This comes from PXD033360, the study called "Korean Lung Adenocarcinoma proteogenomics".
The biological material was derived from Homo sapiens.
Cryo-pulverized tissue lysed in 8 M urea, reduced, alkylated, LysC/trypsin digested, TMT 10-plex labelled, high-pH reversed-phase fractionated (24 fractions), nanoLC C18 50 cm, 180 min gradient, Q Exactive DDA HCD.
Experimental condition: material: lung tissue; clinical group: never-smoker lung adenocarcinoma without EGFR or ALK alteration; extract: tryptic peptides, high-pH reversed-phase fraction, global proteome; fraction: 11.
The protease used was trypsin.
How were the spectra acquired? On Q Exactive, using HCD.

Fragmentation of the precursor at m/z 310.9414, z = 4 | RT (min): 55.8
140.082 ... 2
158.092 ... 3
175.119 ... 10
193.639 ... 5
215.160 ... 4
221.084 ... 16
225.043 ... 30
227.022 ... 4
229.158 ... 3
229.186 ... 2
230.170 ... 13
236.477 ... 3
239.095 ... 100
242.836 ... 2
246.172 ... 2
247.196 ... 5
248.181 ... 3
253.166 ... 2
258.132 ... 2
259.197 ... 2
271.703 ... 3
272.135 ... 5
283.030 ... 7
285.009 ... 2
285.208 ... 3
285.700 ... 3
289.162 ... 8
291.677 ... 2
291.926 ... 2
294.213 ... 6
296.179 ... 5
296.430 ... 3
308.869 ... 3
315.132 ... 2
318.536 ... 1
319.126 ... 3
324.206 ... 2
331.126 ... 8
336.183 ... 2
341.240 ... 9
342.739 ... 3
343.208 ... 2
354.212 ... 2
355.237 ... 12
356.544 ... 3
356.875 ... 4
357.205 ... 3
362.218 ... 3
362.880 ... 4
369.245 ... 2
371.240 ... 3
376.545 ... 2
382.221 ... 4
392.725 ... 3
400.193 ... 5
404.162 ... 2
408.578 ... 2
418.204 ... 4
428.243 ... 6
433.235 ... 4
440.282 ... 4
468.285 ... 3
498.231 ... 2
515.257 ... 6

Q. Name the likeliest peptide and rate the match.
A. [TMT6plex]-RAIRPENR, high

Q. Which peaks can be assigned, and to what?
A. 230.170 [intact tag] | 355.237 [b4-NH3^2+] | 175.119 [y1] | 289.162 [y2] | 515.257 [y4] | 428.243 [y7^2+] | 193.639 [b1^2+] | 400.193 [y3-H2O] | 272.135 [y2-NH3] | 440.282 [b2-NH3] | 418.204 [y3] | 285.700 [b3^2+] | 392.725 [y6^2+] | 468.285 [b6-NH3^2+] | 158.092 [y1-NH3] | 229.158 [b2^2+] | 336.183 [y5^2+] | 258.132 [y4^2+] | 498.231 [y4-NH3] | 242.836 [b4^3+]

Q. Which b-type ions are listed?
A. b1, b2, b3 and b4.